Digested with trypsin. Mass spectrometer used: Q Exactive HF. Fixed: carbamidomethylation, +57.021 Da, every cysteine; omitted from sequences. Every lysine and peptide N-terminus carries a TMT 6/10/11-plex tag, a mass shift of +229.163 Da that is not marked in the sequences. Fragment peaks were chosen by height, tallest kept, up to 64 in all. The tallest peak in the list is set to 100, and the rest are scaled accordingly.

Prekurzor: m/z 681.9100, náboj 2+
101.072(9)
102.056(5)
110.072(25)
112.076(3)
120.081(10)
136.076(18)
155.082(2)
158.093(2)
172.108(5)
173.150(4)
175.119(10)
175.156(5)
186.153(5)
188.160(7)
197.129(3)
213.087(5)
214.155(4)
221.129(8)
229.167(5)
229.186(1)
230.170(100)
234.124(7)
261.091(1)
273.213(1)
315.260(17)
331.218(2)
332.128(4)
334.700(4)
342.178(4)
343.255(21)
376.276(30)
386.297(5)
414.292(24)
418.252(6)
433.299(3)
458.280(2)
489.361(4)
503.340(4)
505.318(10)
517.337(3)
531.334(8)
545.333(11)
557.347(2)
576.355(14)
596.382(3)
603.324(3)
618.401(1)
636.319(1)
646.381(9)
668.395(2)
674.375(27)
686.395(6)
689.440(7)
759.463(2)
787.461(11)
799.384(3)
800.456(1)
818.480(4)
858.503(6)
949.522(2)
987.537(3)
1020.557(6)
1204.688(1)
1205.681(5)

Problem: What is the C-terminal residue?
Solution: K (lysine).

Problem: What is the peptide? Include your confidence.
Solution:
* LAMEIAEK	99%

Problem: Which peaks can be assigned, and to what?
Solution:
  102.056 imm. E
  230.170 tag ion
  315.260 a1
  332.128 int AME
  343.255 b1
  376.276 y1
  386.297 a2
  414.292 b2
  505.318 y2
  517.337 a3
  545.333 b3
  576.355 y3
  646.381 a4
  674.375 b4
  689.440 y4
  759.463 a5
  787.461 b5
  818.480 y5
  858.503 b6
  949.522 y6
  987.537 b7
  1020.557 y7

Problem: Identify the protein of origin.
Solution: Alpha-actinin-2 (Actn2, Q9JI91), residues 214 to 221.